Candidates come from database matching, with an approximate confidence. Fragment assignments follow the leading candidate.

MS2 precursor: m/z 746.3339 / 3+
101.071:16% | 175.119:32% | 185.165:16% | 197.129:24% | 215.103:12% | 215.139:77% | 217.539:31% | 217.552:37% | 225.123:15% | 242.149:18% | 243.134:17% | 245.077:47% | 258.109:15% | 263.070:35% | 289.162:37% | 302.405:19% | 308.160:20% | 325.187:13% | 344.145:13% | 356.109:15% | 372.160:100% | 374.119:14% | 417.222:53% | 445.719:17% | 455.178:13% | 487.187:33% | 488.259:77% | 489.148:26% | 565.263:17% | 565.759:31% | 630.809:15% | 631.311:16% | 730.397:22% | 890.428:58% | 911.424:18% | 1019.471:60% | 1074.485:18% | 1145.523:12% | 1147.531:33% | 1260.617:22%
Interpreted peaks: 101.071 imm. Q, 175.119 y1, 215.103 internal-DV, 215.139 a2, 225.123 b2-H2O, 242.149 internal-LQ, 243.134 b2, 245.077 internal-DE, 258.109 internal-QE, 263.070 internal-M[+15.9949]D, 289.162 y2, 344.145 internal-EDV, 356.109 internal-DEE-H2O, 372.160 b3-H2O, 374.119 internal-DEE, 417.222 y3, 445.719 y6^2+, 487.187 b4-H2O, 488.259 y4, 489.148 internal-DEED, 565.263 y8-H2O^2+, 565.759 y8-NH3^2+, 630.809 y9^2+, 631.311 y9^2+ isotope, 730.397 y5, 890.428 y6, 1019.471 y7, 1147.531 y8, 1260.617 y9
Peptide: ELM[+15.9949]DEEDVLQEC[+57.0215]K[+114.0429]AQNR (prob. 0.99)
Modified residues: oxidation on M3, carbamidomethylation on C12 and a diglycine remnant of ubiquitin on K13 | Calculated mass: 2235.9736 Da | Precursor error: +2.8 ppm | Share of listed intensity explained: 81% | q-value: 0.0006 | Stretches of unproven order: E1-L2, M3-V8

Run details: Taxonomy: Homo sapiens. Conditions of this sample: strain: U2OS; material: cells; treatment: MG132 (proteasome inhibitor); dose: 10 µM; time: 4 h; medium: DMEM with 10% fetal bovine serum; extract: diGly (K-ε-GG) antibody enrichment; fraction: pool P1. The protease here was trypsin. Instrument and fragmentation method: Q Exactive, HCD.